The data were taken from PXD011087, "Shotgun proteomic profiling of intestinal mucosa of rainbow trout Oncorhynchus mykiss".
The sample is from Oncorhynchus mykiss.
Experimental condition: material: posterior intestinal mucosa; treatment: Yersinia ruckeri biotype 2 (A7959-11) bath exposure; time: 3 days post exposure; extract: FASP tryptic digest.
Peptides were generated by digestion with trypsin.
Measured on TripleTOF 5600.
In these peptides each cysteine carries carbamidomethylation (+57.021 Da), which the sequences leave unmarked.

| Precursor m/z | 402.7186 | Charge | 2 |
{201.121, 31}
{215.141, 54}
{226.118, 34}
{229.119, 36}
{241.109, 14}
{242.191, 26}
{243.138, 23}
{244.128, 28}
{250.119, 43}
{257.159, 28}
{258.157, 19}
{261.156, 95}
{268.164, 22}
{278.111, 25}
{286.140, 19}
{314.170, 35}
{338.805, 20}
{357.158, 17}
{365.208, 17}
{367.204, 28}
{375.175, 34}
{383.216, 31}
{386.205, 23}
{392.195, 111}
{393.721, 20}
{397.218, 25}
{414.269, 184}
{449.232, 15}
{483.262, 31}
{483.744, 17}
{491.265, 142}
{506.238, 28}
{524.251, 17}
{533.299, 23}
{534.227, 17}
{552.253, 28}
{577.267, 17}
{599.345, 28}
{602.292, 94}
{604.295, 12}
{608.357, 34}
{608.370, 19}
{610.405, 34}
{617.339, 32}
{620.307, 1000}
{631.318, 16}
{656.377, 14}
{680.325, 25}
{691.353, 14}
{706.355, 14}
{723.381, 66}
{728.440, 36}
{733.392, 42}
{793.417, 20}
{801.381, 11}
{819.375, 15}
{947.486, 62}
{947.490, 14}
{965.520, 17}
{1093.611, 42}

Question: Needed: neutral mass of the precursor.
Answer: Subtract 1.00728 from the m/z and multiply the result by 2: 803.423 Da.

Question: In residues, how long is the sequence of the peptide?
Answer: 7 residues.

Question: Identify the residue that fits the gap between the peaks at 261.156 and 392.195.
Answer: The residue matching the gap of 131.039 is methionine (M), residue mass 131.040.

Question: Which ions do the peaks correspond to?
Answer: 229.119: EV internal; 244.128: y2-NH3; 261.156: y2; 314.170: b3; 367.204: y6++; 392.195: y3; 491.265: y4; 602.292: y5-H2O; 620.307: y5; 733.392: y6

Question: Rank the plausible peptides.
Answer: AIEVMNK, 0.99

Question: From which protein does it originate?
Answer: Myelin expression factor 2 (A0A8L0DT64), residues 196 to 202; it is shared, with other genes numbering 5.

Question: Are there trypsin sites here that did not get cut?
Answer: No missed cleavages.